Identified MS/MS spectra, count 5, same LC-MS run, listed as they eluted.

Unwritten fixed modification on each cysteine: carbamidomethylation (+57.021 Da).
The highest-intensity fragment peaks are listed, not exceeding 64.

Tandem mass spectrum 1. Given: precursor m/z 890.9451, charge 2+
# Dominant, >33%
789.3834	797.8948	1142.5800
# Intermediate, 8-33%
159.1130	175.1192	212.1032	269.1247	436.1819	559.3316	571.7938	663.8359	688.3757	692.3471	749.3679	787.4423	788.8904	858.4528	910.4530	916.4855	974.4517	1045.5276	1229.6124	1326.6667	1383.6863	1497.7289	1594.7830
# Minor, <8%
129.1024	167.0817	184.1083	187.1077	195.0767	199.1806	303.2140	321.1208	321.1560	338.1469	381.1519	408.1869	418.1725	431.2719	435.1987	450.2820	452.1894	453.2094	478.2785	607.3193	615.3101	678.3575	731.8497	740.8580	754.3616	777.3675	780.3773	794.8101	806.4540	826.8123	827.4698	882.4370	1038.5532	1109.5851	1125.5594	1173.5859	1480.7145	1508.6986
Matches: {"SVPNGPSPEEVEQQKR": 0.99}
Mass error: +0.3 ppm | Neutral mass: 1779.876 Da | Residues the ladder does not order: S1-V2
Assigned peaks:
159.1130  a2
175.1192  y1
184.1083  int. PN-CO
187.1077  b2
212.1032  int. PN
269.1247  int. PNG
303.2140  y2
431.2719  y3
453.2094  int. PNGPS
559.3316  y4
571.7938  y9(2+)
615.3101  y10(2+)
663.8359  y11(2+)
688.3757  y5
692.3471  y12(2+)
740.8580  y13-NH3(2+)
749.3679  y13(2+)
787.4423  y6
788.8904  y14-H2O(2+)
789.3834  y14-NH3(2+)
797.8948  y14(2+)
882.4370  p-NH3(2+)
916.4855  y7
1045.5276  y8
1125.5594  y9-NH3
1142.5800  y9
1229.6124  y10
1326.6667  y11
1383.6863  y12
1480.7145  y13-NH3
1497.7289  y13
1594.7830  y14

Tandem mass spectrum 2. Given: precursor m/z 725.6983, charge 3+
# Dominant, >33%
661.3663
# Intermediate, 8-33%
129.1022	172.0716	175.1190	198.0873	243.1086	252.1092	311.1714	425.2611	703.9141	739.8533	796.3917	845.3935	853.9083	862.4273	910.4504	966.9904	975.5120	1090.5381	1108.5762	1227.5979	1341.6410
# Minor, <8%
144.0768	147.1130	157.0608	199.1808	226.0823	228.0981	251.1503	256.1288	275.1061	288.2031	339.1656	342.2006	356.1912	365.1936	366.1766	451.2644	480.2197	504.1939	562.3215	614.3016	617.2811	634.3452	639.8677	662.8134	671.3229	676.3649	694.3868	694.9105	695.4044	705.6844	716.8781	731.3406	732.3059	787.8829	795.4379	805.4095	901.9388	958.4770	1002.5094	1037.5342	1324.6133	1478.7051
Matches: {"(+43.01)-QALIDLHNHDLGENHHLR": 0.99}
Mass error: +0.1 ppm | Neutral mass: 2174.073 Da | Residues the ladder does not order: none
Assigned peaks:
144.0768  a1
172.0716  b1
175.1190  y1
226.0823  b2-NH3
243.1086  b2
251.1503  int. LH
252.1092  int. HN
288.2031  y2
339.1656  b3-NH3
342.2006  int. LID
356.1912  b3
365.1936  int. LHN
366.1766  int. DLH
425.2611  y3
451.2644  b4-H2O
480.2197  int. DLHN
504.1939  int. HNHD
562.3215  y4
614.3016  y10(2+)
662.8134  y11-NH3(2+)
671.3229  y11(2+)
676.3649  y5
731.3406  y12-NH3(2+)
739.8533  y12(2+)
787.8829  y13-NH3(2+)
796.3917  y13(2+)
805.4095  y6
845.3935  y7-NH3
853.9083  y14(2+)
862.4273  y7
901.9388  y15-NH3(2+)
910.4504  y15(2+)
958.4770  y8-NH3
966.9904  y16(2+)
975.5120  y8
1002.5094  y17(2+)
1090.5381  y9
1227.5979  y10
1324.6133  y11-NH3
1341.6410  y11
1478.7051  y12

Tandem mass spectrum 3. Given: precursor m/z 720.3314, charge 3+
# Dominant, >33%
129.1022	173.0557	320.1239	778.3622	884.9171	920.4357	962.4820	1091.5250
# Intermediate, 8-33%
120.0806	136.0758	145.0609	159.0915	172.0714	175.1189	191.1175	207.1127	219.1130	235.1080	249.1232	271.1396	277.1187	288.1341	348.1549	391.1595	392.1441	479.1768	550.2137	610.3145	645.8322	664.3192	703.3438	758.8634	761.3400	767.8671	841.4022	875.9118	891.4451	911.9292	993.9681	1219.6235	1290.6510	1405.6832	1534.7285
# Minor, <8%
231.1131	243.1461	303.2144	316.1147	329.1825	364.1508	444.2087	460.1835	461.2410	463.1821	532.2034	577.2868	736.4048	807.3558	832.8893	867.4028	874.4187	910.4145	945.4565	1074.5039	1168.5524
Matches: {"(+43.01)-EFASFEDAKEALNSCNKR": 0.99}
Mass error: -1.2 ppm | Neutral mass: 2157.972 Da | Residues the ladder does not order: C15-N16
Assigned peaks:
120.0806  imm F
145.0609  a1
173.0557  b1
175.1189  y1
191.1175  int. FA-CO
207.1127  int. SF-CO
219.1130  int. FA
235.1080  int. SF
243.1461  int. NK
249.1232  int. FE-CO
277.1187  int. FE
303.2144  y2
316.1147  int. EDA
320.1239  b2
329.1825  int. AKE
364.1508  int. SFE
391.1595  b3
392.1441  int. FED
444.2087  int. EDAK
460.1835  b4-H2O
463.1821  int. FEDA
479.1768  int. SFED
577.2868  y4
610.3145  y10(2+)
645.8322  y11(2+)
664.3192  y5
703.3438  y12(2+)
758.8634  y13-H2O(2+)
761.3400  y6-NH3
767.8671  y13(2+)
778.3622  y6
832.8893  y14-NH3(2+)
841.4022  y14(2+)
874.4187  y7-NH3
875.9118  y15-H2O(2+)
884.9171  y15(2+)
891.4451  y7
911.9292  y16-NH3(2+)
920.4357  y16(2+)
945.4565  y8-NH3
962.4820  y8
993.9681  y17(2+)
1074.5039  y9-NH3
1091.5250  y9
1219.6235  y10
1290.6510  y11
1405.6832  y12
1534.7285  y13

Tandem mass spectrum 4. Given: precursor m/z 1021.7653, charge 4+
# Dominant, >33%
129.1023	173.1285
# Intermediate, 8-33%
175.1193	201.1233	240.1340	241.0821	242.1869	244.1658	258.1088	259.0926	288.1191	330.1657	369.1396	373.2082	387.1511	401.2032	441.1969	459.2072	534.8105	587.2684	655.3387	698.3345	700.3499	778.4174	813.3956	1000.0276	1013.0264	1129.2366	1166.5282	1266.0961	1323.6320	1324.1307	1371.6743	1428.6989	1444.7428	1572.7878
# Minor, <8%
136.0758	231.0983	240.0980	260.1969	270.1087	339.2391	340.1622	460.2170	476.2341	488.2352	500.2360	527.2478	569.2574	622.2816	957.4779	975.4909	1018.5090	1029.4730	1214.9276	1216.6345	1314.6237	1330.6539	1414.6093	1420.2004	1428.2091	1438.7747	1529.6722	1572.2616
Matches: {"SIEEQLGTEIKPIPSNIDKSLYVAEYHSEPVEDEKP": 0.90}
Mass error: +2.7 ppm | Neutral mass: 4083.032 Da | Residues the ladder does not order: S1-I2, G7-K11, P12-I13, P14-V23, A24-Y26, S28-E29, P30-E32, K35-P36
Assigned peaks:
136.0758  imm Y
173.1285  a2
201.1233  b2
231.0983  int. TE
240.0980  int. EQ-H2O
241.0821  int. EE-H2O
242.1869  int. IK
244.1658  y2
258.1088  int. EQ
259.0926  int. EE
270.1087  int. GTE-H2O
288.1191  int. GTE
330.1657  b3
339.2391  int. IKP
369.1396  int. EEQ-H2O
373.2082  y3
387.1511  int. EEQ
401.2032  int. LGTE
441.1969  b4-H2O
459.2072  b4
488.2352  y4
500.2360  int. IEEQ
527.2478  int. PSNID
569.2574  b5-H2O
587.2684  b5
655.3387  int. PSNIDK
698.3345  y6-H2O
700.3499  b6
813.3956  y7
1029.4730  y9
1166.5282  y10
1266.0961  y22-H2O(2+)
1314.6237  y23-H2O(2+)
1323.6320  y23(2+)
1324.1307  y23(2+) M+1
1428.6989  y25(2+)
1438.7747  b13
1529.6722  y13

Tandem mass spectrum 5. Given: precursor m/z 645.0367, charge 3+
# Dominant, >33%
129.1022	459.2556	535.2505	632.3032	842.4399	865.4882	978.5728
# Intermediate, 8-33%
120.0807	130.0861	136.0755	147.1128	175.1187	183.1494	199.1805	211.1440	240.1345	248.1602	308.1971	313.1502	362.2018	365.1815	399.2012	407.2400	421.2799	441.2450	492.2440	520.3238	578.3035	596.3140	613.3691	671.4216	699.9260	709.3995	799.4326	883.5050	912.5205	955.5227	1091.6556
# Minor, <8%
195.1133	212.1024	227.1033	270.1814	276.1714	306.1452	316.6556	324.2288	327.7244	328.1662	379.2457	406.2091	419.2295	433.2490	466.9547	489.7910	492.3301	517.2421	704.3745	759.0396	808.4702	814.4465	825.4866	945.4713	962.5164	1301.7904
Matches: {"(+43.01)-SFKEPPLLLGVLHPNTK": 0.99}
Mass error: +2.6 ppm | Neutral mass: 1932.088 Da | Residues the ladder does not order: S1-K3
Assigned peaks:
120.0807  imm F
129.1022  y1-H2O
130.0861  y1-NH3
147.1128  y1
183.1494  int. PL-CO
195.1133  int. PP
211.1440  int. PL
212.1024  int. PN
227.1033  int. EP
248.1602  y2
270.1814  int. LGV
276.1714  int. FK
308.1971  int. PPL
313.1502  int. PNT
316.6556  b5(2+)
324.2288  int. PLL
362.2018  y3
365.1815  b6(2+)
406.2091  b3
407.2400  int. GVLH
421.2799  int. PPLL
433.2490  y8(2+)
441.2450  y4-H2O
459.2556  y4
489.7910  y9(2+)
517.2421  b4-H2O
535.2505  b4
578.3035  y5-H2O
596.3140  y5
632.3032  b5
699.9260  y13(2+)
709.3995  y6
808.4702  y7
814.4465  a7
842.4399  b7
865.4882  y8
955.5227  b8
978.5728  y9
1091.6556  y10
1301.7904  y12

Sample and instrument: This one is from Homo sapiens. Experimental condition: clinical group: histologically normal; time: adult; material: natural killer cells; extract: basic reversed-phase peptide fractionation; method: basic reversed-phase fractionation, LTQ Orbitrap Elite; fraction: 11. How were the ions fragmented? By HCD.